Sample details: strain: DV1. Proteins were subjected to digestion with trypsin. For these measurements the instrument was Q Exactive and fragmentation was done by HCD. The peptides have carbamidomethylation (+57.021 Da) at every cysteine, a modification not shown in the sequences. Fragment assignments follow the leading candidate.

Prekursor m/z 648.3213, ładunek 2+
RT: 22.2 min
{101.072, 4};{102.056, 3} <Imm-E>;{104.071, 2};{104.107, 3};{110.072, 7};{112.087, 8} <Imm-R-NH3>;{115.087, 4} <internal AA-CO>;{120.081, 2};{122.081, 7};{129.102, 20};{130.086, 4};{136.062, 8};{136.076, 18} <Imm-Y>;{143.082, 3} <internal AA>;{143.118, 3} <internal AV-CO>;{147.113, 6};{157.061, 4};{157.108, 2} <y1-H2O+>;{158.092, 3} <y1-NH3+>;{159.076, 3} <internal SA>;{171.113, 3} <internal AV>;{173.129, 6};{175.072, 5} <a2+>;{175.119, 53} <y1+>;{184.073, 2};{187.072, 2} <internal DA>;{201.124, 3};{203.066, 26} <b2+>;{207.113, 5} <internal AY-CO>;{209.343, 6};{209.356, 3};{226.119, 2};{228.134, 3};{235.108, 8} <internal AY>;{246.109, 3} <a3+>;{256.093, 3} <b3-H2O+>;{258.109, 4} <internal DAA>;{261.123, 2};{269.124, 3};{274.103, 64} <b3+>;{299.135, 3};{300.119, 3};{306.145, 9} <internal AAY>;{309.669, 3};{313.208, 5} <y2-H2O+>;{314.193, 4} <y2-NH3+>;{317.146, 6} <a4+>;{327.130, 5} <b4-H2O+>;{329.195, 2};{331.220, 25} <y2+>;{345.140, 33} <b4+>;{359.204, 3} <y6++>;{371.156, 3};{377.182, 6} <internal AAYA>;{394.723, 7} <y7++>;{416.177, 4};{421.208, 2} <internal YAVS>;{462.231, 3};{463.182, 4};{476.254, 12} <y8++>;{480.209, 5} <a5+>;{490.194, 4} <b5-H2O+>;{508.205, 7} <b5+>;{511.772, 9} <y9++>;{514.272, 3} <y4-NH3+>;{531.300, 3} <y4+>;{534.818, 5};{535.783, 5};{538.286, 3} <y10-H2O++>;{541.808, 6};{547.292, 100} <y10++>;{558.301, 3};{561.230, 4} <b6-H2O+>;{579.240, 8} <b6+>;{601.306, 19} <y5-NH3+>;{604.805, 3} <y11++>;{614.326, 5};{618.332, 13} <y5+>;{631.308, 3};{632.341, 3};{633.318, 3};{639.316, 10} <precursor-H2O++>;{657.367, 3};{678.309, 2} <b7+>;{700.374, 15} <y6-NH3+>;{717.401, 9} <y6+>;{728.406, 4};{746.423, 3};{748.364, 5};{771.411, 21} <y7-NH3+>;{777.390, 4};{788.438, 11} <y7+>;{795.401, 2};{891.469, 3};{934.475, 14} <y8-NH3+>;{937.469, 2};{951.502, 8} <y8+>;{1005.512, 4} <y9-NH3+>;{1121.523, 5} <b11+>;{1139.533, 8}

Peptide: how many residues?
Residue count: 12.

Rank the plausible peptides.
SDAAYAVSAERR
Confidence: secure